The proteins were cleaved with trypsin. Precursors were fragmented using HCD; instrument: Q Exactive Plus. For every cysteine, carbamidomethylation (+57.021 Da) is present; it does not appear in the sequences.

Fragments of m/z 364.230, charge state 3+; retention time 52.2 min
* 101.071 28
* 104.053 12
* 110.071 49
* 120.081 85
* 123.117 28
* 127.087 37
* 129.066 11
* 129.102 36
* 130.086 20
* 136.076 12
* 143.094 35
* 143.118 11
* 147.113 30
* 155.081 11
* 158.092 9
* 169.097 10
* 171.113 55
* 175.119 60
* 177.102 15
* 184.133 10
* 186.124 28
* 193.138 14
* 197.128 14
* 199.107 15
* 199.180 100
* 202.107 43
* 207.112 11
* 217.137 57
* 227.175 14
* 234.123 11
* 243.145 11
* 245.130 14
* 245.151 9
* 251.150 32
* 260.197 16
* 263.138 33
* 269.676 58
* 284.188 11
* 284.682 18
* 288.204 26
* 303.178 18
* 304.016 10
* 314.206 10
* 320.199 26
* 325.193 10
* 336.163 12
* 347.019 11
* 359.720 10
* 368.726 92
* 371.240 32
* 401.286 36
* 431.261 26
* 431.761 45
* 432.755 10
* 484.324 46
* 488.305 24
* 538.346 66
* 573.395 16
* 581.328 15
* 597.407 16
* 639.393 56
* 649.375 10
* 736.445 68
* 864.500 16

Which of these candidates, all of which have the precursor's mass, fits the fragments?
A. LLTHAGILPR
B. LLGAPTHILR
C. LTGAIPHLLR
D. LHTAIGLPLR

(B)
Matched b and y ions stand at 4 for A, 12 for B, 5 for C and 3 for D.

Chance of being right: 0.99
Peak identities: Imm-H (110.071); y1-NH3 (158.092); y1 (175.119); a2 (199.180); b2 (227.175); y4 2+ (269.676); y2 (288.204); y5 2+ (320.199); int PTH (336.163); y6-H2O 2+ (359.720); y6 2+ (368.726); y3 (401.286); y8 2+ (432.755); y4 (538.346); y5 (639.393); y6 (736.445); y8 (864.500)